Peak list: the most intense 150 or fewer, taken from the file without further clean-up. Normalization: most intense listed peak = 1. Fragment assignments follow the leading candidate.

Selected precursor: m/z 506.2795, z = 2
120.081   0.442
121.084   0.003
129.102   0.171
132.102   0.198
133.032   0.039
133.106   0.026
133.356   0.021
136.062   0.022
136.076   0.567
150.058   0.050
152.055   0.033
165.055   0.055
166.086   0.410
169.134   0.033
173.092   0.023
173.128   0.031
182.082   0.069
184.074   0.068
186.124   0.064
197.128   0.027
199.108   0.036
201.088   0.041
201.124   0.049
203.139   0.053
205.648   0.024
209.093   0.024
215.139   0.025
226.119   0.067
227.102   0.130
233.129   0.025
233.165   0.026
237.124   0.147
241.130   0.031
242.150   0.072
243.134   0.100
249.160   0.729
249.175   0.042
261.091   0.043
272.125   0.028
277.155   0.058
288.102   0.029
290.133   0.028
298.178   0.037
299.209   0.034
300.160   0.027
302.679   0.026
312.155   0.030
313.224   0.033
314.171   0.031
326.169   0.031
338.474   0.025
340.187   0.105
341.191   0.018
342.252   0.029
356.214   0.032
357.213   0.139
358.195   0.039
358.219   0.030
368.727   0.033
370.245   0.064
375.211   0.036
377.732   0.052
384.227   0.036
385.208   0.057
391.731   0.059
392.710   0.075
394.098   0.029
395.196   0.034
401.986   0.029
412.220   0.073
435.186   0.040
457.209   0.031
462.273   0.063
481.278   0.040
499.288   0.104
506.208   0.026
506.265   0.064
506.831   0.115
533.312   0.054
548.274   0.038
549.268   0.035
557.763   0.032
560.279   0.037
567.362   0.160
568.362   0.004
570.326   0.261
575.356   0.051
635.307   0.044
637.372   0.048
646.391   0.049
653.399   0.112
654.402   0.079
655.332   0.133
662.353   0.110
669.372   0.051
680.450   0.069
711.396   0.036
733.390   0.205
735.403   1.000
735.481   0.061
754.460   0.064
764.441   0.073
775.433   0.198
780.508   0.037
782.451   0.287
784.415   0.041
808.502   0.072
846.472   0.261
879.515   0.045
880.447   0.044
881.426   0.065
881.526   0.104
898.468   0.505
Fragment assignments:
y1 166.086
y2 237.124
y7 735.403
y8 898.468
b2 277.155
b4 462.273
b5 575.356
b6 646.391
b7 775.433
b8 846.472
a2 249.160
int AE-CO 173.092
int GK 186.124
int AE 201.088
int AEA 272.125
int GKI 299.209
int KIA 313.224
int IAE 314.171
int GKIA 370.245
int IAEA 385.208
F immonium 120.081
Y immonium 136.076
F immonium iso1 121.084
Leading candidate: LYGKIAEAF - 99%
Mods: none
Elemental formula: C49H74N10O13
Theoretical neutral mass: 1010.5437 Da
Matched intensity: 47%
Bond coverage: 7 of 8
Protein's organism: Homo sapiens
Measured neutral mass: 1010.544 Da

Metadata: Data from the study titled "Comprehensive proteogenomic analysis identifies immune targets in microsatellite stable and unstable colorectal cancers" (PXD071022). Sample: Homo sapiens. Peptides analyzed as is, no protease digest. These spectra were measured on Orbitrap Ascend.